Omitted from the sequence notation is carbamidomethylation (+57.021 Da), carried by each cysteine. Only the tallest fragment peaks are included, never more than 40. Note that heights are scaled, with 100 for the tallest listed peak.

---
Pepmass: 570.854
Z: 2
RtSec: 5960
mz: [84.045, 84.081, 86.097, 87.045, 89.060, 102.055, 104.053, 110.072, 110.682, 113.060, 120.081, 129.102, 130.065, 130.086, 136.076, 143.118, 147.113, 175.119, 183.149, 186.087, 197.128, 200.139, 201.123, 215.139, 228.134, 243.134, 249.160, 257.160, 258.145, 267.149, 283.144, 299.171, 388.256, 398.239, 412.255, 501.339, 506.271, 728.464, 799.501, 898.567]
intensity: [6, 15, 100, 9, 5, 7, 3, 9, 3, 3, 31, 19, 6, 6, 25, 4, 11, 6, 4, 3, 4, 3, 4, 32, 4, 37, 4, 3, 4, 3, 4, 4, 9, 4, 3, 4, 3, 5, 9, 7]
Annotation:
147.113 y1
388.256 y3
501.339 y4
728.464 y6
799.501 y7
898.567 y8
243.134 b2
129.102 y1-H2O
130.086 y1-NH3
257.160 y2-H2O
258.145 y2-NH3
215.139 a2
186.087 internal AN
200.139 internal NL-CO
228.134 internal NL
299.171 internal ANL
398.239 internal VANL
412.255 internal ANLL
84.045 imm(E-H2O)
84.081 imm(K-NH3)
86.097 imm(L/I)
102.055 imm(E)
Candidate peptides:
* IEVANLLLQK 99%
Chemical formula: C52H93N13O15
Monoisotopic mass: 1139.6914 Da
Share of listed intensity explained: 69%
Backbone bonds with an ion: 6 of 9
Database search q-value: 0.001
Observed mass: 1139.693 Da
Order taken from the database: I1-E2, N5-L6, L8-Q9

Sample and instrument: Species of origin: Dicentrarchus labrax. Conditions of this sample: material: liver; time: 85 days of feeding. The digestion used trypsin. Measured on Q Exactive.